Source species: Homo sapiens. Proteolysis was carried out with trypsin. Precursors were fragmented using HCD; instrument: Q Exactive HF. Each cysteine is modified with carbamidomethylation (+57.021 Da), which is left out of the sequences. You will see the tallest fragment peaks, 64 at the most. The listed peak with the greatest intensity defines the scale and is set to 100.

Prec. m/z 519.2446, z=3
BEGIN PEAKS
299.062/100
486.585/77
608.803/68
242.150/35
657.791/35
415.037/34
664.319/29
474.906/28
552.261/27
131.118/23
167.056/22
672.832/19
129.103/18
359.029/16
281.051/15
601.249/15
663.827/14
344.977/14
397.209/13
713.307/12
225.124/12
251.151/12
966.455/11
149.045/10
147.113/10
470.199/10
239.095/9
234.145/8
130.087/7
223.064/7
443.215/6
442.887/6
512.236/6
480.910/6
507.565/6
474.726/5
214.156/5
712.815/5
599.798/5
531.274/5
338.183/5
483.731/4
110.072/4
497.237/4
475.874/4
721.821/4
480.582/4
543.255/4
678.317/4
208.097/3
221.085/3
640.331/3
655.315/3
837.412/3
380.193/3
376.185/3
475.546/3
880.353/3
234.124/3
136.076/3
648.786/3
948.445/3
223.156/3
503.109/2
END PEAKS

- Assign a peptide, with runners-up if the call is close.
  LQLHES[Phospho]QKDYSK
Confidence in the match: almost certain, 99%
Competing matches: none in contention

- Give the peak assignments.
  486.59: precursor-H3PO4+++; 608.80: y10-H3PO4++; 242.15: b2+; 657.79: y10++; 552.26: y9-H3PO4++; 672.83: y11-H3PO4++; 129.10: y1-H2O+; 601.25: y9++; 397.21: y3+; 713.31: y11-NH3++; 225.12: b2-NH3+; 251.15: LH internal; 966.46: y8-H3PO4+; 147.11: y1+; 234.15: y2+; 130.09: y1-NH3+; 512.24: y4+; 214.16: a2+; 712.82: y11-H2O++; 531.27: b9-H3PO4++; 483.73: y8-H3PO4++; 110.07: Imm-H; 721.82: y11++; 640.33: y5+; 837.41: y7-H3PO4+; 380.19: LHE internal; 376.19: y6-NH3++; 136.08: Imm-Y; 648.79: y10-H2O++; 223.16: LH-CO internal

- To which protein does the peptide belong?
  Isoform 2 of Src substrate cortactin (CTTN, Q14247-2), residues 256 to 267.

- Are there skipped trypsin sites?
  1; cleavage was missed after K8.